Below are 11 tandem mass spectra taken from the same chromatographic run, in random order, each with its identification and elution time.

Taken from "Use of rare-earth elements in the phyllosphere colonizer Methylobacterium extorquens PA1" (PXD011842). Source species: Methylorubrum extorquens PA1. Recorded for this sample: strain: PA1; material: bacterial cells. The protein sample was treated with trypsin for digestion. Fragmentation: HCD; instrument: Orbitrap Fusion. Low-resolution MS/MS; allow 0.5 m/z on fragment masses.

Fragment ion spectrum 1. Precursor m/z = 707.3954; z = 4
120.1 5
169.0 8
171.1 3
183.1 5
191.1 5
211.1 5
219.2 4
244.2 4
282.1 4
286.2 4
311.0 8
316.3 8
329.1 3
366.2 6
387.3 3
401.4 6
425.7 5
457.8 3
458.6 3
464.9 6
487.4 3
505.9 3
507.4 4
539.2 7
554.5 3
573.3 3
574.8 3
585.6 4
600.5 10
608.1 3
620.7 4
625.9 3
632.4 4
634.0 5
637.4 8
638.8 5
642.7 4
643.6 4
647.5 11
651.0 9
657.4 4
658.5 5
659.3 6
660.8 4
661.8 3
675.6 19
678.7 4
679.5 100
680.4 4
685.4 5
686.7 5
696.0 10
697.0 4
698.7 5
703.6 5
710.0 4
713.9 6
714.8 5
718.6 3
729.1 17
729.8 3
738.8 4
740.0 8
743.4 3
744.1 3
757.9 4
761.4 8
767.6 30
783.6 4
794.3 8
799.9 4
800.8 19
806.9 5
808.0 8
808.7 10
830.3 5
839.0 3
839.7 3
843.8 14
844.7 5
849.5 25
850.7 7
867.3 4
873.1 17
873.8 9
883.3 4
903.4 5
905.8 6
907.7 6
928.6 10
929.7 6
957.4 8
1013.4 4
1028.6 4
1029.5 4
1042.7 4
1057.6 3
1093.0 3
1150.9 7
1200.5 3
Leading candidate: IPAFVDTGLNLAHVDDVAAGHLLALRK - 0.99
Peak identities: 120.1 [F immonium]; 183.1 [a2]; 211.1 [b2]; 282.1 [b3]; 600.5 [y5]; 675.6 [b13^2]; 729.1 [y21^3]; 761.4 [y22-18^3 or y22-17^3]; 767.6 [y22^3]; 794.3 [y23-18^3]; 808.0 [y15^2]; 843.8 [y16^2]; 849.5 [y24^3]; 873.1 [y25^3]; 907.7 [y8]; 1028.6 [b10]
Elution time: 86.3 minutes

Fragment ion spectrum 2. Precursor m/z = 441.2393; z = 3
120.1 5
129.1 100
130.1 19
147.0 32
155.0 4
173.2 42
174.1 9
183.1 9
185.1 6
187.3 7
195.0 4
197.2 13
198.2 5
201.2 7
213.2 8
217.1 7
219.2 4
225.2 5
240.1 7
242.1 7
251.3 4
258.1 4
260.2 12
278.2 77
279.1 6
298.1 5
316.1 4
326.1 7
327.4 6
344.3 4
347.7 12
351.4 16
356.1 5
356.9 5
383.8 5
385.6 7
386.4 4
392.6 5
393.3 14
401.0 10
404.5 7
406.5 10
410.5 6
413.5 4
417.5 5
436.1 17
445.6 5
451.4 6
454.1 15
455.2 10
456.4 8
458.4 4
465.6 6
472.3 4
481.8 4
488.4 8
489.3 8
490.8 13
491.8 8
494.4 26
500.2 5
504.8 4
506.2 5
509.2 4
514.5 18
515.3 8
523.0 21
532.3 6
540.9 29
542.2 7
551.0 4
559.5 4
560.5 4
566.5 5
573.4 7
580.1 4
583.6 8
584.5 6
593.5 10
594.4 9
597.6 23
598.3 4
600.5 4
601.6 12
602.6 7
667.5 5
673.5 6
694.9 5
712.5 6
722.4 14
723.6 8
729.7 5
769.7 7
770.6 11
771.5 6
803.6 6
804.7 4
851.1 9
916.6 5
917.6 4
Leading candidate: KLTEKEVTDMK - 0.99
Peak identities: 129.1 [y1-18]; 147.0 [y1]; 197.2 [y3^2]; 260.2 [y2-18]; 278.2 [y2]; 393.3 [y3]; 472.3 [b4]; 494.4 [y4]; 523.0 [b9^2]; 540.9 [y9^2]; 593.5 [y5]; 597.6 [y10^2]; 600.5 [b5]; 722.4 [y6]; 723.6 [y6+i]
Elution time: 17.6 minutes

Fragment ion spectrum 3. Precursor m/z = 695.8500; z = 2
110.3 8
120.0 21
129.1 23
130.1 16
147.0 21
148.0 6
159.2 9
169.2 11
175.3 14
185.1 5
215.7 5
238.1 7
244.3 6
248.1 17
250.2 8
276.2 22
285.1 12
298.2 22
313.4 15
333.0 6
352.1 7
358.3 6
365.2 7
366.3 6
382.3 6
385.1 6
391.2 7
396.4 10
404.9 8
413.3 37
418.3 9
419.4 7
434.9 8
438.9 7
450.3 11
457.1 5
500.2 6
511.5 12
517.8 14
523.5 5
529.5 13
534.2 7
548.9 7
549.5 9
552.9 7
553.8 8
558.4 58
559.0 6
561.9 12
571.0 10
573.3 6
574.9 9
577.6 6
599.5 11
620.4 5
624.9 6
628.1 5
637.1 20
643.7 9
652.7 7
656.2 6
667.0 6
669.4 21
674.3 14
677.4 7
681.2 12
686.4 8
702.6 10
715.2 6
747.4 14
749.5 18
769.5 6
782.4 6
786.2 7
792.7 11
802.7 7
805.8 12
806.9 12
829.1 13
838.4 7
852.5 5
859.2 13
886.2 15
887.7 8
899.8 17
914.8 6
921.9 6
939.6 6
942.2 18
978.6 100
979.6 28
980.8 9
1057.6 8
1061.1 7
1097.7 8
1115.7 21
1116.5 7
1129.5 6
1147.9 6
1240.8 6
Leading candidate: NVAQASSGTAEVTR - 0.95
Peak identities: 175.3 [y1]; 276.2 [y2]; 396.4 [b4-17]; 413.3 [b4]; 553.8 [y11^2]; 558.4 [y5-17]; 978.6 [y10]; 979.6 [y10+i]; 1097.7 [b12-18]; 1115.7 [b12]; 1116.5 [b12+i]
Elution time: 48.0 minutes

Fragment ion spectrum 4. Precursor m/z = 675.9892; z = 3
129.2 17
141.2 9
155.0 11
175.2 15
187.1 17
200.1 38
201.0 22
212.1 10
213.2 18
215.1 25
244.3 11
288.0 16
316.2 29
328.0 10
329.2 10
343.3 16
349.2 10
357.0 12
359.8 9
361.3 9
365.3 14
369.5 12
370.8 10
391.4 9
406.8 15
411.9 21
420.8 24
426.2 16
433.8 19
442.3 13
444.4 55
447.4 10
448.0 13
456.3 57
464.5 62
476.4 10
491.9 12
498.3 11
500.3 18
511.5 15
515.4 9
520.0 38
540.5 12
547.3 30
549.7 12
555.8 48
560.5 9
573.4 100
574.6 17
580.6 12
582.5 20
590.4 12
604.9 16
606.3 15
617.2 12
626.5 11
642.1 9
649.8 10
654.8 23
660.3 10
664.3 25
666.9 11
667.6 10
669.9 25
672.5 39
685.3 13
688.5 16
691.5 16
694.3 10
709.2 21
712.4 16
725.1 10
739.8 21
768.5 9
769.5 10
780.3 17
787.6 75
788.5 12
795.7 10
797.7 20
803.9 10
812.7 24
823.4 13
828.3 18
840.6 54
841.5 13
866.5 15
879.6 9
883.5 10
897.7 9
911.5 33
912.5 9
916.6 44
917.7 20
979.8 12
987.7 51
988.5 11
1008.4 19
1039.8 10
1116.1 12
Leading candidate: DVSHGDTQAQAEDVEGVLR - 0.99
Peak identities: 175.2 [y1]; 357.0 [b7^2]; 420.8 [b8^2]; 444.4 [y4]; 456.3 [b9^2]; 555.8 [b11^2]; 573.4 [y5]; 574.6 [y5+i]; 672.5 [y6]; 712.4 [b7]; 769.5 [y7-18]; 787.6 [y7]; 788.5 [y7+i]; 823.4 [b8-17]; 840.6 [b8]; 841.5 [b8+i]; 911.5 [b9]; 912.5 [b9+i]; 916.6 [y8]; 917.7 [y8+i]; 987.7 [y9]; 988.5 [y9+i]
Elution time: 50.8 minutes

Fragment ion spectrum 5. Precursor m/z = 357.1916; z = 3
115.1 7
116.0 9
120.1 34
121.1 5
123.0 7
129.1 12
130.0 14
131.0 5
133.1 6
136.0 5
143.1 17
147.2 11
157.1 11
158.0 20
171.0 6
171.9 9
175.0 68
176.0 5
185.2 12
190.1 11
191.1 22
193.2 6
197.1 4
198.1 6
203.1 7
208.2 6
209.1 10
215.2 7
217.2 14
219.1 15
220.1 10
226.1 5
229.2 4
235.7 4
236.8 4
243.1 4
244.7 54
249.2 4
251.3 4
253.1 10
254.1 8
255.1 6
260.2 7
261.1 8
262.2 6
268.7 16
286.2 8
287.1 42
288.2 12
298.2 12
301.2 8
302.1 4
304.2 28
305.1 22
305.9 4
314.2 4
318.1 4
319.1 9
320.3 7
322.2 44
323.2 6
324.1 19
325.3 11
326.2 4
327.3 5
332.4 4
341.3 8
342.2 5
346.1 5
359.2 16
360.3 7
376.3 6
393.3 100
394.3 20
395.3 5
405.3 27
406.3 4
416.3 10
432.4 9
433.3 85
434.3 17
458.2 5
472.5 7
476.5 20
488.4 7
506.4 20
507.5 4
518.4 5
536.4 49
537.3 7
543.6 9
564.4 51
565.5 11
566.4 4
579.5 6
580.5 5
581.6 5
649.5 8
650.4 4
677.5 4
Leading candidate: FREMIAFR - 0.99
Peak identities: 120.1 [F immonium]; 157.1 [y1-18]; 175.0 [y1]; 217.2 [b3^2]; 286.2 [b2-18]; 304.2 [b2]; 319.1 [y5^2]; 322.2 [y2]; 393.3 [y3]; 394.3 [y3+i]; 405.3 [a3]; 433.3 [b3]; 434.3 [b3+i]; 506.4 [y4]; 507.5 [y4+i]; 564.4 [b4]; 565.5 [b4+i]
Elution time: 46.4 minutes

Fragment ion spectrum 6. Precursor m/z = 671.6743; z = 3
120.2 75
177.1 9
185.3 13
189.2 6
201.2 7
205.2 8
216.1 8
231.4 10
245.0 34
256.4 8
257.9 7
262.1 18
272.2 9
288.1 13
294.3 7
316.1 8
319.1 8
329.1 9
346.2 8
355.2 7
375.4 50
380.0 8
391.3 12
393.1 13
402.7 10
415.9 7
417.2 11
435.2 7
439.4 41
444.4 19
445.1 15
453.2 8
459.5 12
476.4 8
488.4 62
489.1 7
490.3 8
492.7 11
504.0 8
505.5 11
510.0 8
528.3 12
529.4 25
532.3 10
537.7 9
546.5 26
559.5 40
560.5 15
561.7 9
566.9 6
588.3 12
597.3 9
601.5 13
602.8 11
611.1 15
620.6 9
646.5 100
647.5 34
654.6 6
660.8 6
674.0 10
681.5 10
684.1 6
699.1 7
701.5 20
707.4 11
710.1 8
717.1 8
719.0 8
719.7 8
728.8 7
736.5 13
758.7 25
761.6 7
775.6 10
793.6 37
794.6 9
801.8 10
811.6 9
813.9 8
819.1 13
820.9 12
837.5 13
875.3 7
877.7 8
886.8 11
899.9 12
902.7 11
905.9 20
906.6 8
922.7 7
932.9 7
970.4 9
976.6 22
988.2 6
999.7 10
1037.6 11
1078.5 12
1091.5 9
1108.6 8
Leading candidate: SQSRLEGFADEFSAILSR - 0.99
Peak identities: 120.2 [F immonium]; 245.0 [y4^2]; 262.1 [y2]; 375.4 [y3]; 380.0 [b7^2]; 488.4 [y4]; 489.1 [b9^2]; 559.5 [y5]; 560.5 [y5+i]; 611.1 [b11^2]; 646.5 [y6]; 647.5 [y6+i]; 701.5 [b6]; 793.6 [y7]; 794.6 [y7+i]; 899.9 [y16^2]; 922.7 [y8]; 976.6 [b9]; 1037.6 [y9]; 1091.5 [b10]; 1108.6 [y10]
Elution time: 89.2 minutes

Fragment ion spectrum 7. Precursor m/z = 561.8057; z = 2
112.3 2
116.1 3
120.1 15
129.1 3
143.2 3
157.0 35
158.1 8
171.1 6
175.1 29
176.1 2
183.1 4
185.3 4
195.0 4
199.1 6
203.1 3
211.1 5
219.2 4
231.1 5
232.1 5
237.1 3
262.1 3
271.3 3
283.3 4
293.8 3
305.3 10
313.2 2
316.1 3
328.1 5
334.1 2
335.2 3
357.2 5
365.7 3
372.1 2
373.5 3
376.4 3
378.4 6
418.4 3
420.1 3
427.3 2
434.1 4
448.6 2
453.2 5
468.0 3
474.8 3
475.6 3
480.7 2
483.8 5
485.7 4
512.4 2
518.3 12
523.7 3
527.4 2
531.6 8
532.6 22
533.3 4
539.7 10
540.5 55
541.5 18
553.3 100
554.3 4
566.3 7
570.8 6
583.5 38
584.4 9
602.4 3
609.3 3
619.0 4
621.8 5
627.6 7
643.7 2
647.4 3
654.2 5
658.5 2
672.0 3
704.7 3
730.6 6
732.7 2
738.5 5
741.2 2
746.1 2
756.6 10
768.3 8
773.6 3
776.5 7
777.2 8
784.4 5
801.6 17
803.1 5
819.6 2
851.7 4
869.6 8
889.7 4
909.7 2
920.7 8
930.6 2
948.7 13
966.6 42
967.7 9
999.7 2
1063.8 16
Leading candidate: RPITDFAFR - 0.99
Peak identities: 120.1 [F immonium]; 175.1 [y1]; 305.3 [y2-17]; 376.4 [y3-17]; 540.5 [y4]; 541.5 [y4+i]; 553.3 [precursor-18^2]; 583.5 [b5]; 584.4 [b5+i]; 730.6 [b6]; 738.5 [y6-18]; 756.6 [y6]; 801.6 [b7]; 851.7 [y7-18]; 869.6 [y7]; 930.6 [b8-18]; 948.7 [b8]; 966.6 [y8]; 967.7 [y8+i]
Elution time: 48.2 minutes

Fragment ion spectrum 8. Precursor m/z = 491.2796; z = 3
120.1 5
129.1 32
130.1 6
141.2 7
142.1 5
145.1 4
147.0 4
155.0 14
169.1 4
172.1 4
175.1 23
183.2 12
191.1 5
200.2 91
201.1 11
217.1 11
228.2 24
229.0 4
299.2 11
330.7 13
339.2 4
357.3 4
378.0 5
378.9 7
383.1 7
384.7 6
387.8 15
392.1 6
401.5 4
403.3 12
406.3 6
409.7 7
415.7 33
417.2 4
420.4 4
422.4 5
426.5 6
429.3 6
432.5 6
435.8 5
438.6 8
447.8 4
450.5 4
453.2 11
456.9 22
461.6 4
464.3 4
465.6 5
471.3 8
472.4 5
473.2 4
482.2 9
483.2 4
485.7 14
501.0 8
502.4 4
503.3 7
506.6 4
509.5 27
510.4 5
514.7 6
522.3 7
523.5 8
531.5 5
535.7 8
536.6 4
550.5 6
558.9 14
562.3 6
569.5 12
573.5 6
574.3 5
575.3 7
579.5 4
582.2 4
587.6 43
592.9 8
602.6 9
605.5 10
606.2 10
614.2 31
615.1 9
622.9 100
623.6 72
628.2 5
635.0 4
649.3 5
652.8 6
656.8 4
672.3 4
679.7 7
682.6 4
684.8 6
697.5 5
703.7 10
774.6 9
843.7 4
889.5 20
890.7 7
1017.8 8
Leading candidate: NIAGVKDATAKIDR - 0.99
Peak identities: 175.1 [y1]; 200.2 [a2]; 228.2 [b2]; 299.2 [b3]; 387.8 [y7^2]; 403.3 [y3]; 415.7 [y12^3]; 435.8 [b9^2]; 471.3 [b10^2]; 485.7 [precursor-18^3]; 509.5 [y9^2]; 531.5 [y4]; 558.9 [y10^2]; 587.6 [y11^2]; 622.9 [y12^2]; 774.6 [y7]; 889.5 [y8]; 890.7 [y8+i]
Elution time: 27.2 minutes

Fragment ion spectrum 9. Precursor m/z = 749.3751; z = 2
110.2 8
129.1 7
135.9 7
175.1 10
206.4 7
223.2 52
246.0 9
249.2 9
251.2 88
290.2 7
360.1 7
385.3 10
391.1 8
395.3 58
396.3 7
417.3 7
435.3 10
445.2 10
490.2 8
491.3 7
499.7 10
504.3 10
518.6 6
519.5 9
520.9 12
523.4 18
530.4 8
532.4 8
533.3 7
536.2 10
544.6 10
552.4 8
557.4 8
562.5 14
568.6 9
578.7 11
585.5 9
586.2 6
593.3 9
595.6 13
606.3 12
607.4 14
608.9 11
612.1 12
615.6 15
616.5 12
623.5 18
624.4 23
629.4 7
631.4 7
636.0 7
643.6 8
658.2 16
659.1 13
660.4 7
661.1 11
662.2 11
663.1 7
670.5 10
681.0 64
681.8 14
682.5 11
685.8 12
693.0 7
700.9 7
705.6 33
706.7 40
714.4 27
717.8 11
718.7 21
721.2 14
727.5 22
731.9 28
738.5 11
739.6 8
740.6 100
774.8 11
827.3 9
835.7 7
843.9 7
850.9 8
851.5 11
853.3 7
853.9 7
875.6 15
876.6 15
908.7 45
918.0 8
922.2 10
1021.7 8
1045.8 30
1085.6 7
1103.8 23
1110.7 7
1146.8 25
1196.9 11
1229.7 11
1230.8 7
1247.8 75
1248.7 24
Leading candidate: HLTTHGLDIDGYR - 0.99
Peak identities: 175.1 [y1]; 223.2 [a2]; 251.2 [b2]; 395.3 [y3]; 396.3 [y3+i]; 435.3 [b4-18]; 523.4 [y9^2]; 562.5 [a5]; 623.5 [y5]; 629.4 [b6-18]; 681.0 [y12^2]; 738.5 [y6]; 740.6 [precursor-18^2]; 851.5 [y7]; 875.6 [b8]; 908.7 [y8]; 1045.8 [y9]; 1085.6 [b10-18]; 1103.8 [b10]; 1146.8 [y10]; 1247.8 [y11]; 1248.7 [y11+i]
Elution time: 38.3 minutes

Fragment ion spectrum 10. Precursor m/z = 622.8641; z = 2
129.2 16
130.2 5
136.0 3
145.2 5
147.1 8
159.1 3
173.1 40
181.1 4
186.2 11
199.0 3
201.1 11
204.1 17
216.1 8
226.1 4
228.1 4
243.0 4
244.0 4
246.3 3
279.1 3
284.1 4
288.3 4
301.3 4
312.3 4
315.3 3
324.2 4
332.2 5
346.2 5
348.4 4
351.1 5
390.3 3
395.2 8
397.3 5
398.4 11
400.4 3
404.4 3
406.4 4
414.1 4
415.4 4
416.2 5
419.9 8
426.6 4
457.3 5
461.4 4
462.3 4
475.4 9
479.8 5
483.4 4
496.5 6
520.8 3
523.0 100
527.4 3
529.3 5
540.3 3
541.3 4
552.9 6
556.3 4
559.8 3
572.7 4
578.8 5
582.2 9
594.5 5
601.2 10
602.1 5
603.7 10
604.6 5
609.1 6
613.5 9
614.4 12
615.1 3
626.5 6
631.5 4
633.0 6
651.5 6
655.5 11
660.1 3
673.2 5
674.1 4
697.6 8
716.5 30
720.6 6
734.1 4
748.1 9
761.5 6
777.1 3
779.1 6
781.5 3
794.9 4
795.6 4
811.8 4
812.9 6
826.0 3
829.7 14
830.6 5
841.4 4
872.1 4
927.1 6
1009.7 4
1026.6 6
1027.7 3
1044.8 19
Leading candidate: TVSQILKEAAGK - 0.99
Peak identities: 129.2 [y1-18]; 147.1 [y1]; 173.1 [a2]; 186.2 [y2-18]; 201.1 [b2]; 204.1 [y2]; 288.3 [b3]; 346.2 [y4]; 398.4 [b4-18]; 416.2 [b4]; 457.3 [y5-18]; 475.4 [y5]; 523.0 [y10^2]; 529.3 [b5]; 603.7 [y6]; 604.6 [y6+i]; 716.5 [y7]; 829.7 [y8]; 830.6 [y8+i]; 1044.8 [y10]
Elution time: 41.0 minutes

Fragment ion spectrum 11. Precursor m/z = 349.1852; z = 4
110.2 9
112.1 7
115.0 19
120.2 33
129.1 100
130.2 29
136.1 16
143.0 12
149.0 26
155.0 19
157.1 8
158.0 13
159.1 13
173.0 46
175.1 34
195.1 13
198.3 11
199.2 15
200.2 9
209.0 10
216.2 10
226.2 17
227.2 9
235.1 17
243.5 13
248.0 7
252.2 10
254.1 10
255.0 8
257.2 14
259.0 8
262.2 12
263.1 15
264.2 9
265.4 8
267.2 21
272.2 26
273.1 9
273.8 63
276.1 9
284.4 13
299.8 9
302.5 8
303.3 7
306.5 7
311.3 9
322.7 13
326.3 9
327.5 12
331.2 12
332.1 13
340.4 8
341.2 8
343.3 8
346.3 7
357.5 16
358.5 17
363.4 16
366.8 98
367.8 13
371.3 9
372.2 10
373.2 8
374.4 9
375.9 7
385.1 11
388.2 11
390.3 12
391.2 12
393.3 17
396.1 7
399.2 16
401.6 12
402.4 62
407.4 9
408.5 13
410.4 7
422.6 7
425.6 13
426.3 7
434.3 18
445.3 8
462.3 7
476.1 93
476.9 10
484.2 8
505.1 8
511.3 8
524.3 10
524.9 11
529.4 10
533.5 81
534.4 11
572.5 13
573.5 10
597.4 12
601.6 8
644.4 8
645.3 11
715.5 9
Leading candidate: TVKDFAADRNTR - 0.99
Peak identities: 120.2 [F immonium]; 173.0 [a2]; 175.1 [y1]; 273.8 [y4^2]; 276.1 [y2]; 366.8 [y6^2]; 390.3 [y3]; 402.4 [y7^2]; 476.1 [y8^2]; 533.5 [y9^2]; 597.4 [y10^2]
Elution time: 14.1 minutes